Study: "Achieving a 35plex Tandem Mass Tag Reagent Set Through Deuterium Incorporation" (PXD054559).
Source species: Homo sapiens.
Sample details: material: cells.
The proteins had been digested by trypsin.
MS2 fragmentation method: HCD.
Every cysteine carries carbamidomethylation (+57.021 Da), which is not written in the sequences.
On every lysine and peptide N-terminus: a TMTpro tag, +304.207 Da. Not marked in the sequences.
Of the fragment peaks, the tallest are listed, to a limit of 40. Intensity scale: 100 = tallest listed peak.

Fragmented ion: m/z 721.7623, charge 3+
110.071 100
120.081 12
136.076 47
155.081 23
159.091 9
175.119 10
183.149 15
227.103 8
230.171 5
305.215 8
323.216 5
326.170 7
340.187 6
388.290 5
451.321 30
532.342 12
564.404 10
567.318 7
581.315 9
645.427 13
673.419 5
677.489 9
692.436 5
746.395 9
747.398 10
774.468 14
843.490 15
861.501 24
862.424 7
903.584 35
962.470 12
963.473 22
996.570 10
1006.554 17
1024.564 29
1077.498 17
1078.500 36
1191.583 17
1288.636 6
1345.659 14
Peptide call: NLLESYHVPELIK
ID confidence: very high, 99%
Formula: C88[13C]14H165N19[15N]4O27 | Monoisotopic mass: 2162.2596 Da | Explained intensity: 61% | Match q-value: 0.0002 | Protein's organism: Homo sapiens | Measured neutral mass: 2162.265 Da
Peak labels:
110.071 100 imm. H
120.081 12 ?
136.076 47 imm. Y
155.081 23 ?
159.091 9 ?
175.119 10 ?
183.149 15 ?
227.103 8 internal-PE
230.171 5 ?
305.215 8 cleaved tag
323.216 5 ?
326.170 7 internal-VPE
340.187 6 internal-PEL
388.290 5 ?
451.321 30 y1
532.342 12 b2
564.404 10 y2
567.318 7 ?
581.315 9 b7^2+
645.427 13 b3
673.419 5 ?
677.489 9 y3
692.436 5 ?
746.395 9 ?
747.398 10 ?
774.468 14 b4
843.490 15 b5-H2O
861.501 24 b5
862.424 7 ?
903.584 35 y5
962.470 12 ?
963.473 22 ?
996.570 10 a6
1006.554 17 b6-H2O
1024.564 29 b6
1077.498 17 ?
1078.500 36 ?
1191.583 17 ?
1288.636 6 ?
1345.659 14 ?